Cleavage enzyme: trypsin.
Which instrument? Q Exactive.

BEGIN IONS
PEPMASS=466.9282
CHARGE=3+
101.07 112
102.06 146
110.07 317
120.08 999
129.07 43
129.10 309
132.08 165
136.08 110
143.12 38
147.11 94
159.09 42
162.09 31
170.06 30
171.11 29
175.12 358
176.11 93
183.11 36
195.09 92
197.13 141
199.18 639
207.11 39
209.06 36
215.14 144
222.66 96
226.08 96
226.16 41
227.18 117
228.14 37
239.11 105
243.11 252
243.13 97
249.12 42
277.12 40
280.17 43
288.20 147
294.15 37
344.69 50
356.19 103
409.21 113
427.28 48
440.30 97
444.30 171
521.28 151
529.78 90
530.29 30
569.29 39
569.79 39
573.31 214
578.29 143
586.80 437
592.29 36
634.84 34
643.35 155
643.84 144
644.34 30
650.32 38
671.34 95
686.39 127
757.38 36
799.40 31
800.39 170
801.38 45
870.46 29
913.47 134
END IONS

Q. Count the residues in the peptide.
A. It has 11 residues.

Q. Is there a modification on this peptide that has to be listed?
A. None.

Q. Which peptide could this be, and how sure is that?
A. LLNQIEEDRIR, 99%

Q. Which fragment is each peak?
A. 175.12 is y1, 288.20 is y2, 444.30 is y3, 222.66 is y3++, 280.17 is y4++, 344.69 is y5++, 409.21 is y6++, 529.78 is y8++, 586.80 is y9++, 643.35 is y10++, 227.18 is b2, 427.28 is y3-NH3, 671.34 is y5-NH3, 799.40 is y6-H2O, 800.39 is y6-NH3, 913.47 is y7-NH3, 578.29 is y9-NH3++, 199.18 is a2, 356.19 is int LNQ, 101.07 is imm. Q, 102.06 is imm. E

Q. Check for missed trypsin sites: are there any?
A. The number of missed sites is 1: after R9.

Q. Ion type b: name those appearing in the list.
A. b2.